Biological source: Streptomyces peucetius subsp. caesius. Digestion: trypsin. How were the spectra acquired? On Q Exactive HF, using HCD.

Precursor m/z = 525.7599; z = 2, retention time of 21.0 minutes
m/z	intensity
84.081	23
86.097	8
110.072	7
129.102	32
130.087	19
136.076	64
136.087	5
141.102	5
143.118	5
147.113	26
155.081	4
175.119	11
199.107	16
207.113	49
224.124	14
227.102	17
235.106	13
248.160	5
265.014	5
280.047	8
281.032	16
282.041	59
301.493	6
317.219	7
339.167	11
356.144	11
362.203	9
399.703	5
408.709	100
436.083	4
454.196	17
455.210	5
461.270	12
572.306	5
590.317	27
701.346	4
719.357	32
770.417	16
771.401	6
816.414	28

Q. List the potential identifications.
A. YAPEEVNTK [near certain]

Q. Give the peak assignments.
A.
84.081 imm(K-NH3)
129.102 y1-H2O
130.087 y1-NH3
136.076 imm(Y)
147.113 y1
199.107 internal PE-CO
207.113 a2
227.102 internal PE
235.106 b2
248.160 y2
356.144 internal PEE
362.203 y3
399.703 y7-H2O++
408.709 y7++
455.210 internal PEEV
461.270 y4
572.306 y5-H2O
590.317 y5
701.346 y6-H2O
719.357 y6
816.414 y7

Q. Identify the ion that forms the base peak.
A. At m/z 408.709: y7++, corresponding to the last 7 residues (PEEVNTK), charge 2+.

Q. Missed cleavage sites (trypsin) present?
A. Missed sites: 0.